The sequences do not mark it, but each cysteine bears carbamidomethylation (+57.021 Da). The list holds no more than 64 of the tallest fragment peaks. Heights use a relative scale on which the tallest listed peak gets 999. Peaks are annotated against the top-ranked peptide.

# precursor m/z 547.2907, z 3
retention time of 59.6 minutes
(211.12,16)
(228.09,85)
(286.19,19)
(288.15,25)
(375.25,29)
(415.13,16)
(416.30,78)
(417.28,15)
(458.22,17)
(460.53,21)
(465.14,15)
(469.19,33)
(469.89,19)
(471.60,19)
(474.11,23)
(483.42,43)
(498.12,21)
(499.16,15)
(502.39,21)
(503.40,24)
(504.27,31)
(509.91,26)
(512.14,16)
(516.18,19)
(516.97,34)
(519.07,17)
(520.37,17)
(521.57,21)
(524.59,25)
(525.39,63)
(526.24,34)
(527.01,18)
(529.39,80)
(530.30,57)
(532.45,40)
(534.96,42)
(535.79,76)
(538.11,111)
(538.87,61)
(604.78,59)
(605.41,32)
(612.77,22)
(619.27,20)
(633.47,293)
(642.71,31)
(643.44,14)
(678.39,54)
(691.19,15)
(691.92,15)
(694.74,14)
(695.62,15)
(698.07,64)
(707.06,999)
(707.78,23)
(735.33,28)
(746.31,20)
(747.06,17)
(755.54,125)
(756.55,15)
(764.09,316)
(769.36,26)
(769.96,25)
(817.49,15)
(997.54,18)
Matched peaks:
mz,ion
416.30,y3
469.19,y7++
604.78,y10++
633.47,y11++
707.06,y12++
764.09,y13++
228.09,b2
375.25,b3
612.77,b11++
529.39,b5-H2O
417.28,y3 isotope
Top hit: INFGDGVSRYDLRK
Estimated probability: 0.99
Formula: C72H114N22O22; Calculated monoisotopic mass: 1638.8478 Da; Mass error: +1.5 ppm; Intensity explained: 56%; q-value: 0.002; Protein match: Ferric uptake regulation protein (fur, P54574); Taxon: Bacillus subtilis; Order taken from the database: D5-V7, S8-D11, L12-K14

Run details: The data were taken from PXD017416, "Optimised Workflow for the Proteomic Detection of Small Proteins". The specimen is from Bacillus subtilis subsp. subtilis str. 168. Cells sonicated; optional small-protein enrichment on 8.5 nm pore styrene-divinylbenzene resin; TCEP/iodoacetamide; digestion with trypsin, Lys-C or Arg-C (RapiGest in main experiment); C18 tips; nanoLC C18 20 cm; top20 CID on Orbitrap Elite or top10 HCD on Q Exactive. Sample details: strain: 168 trp+; material: cells; extract: Lys-C digest; method: LTQ Orbitrap Elite, CID. Cleavage enzyme: trypsin. Fragmentation mode: CID. The fragment scans are low resolution (about ±0.5 m/z).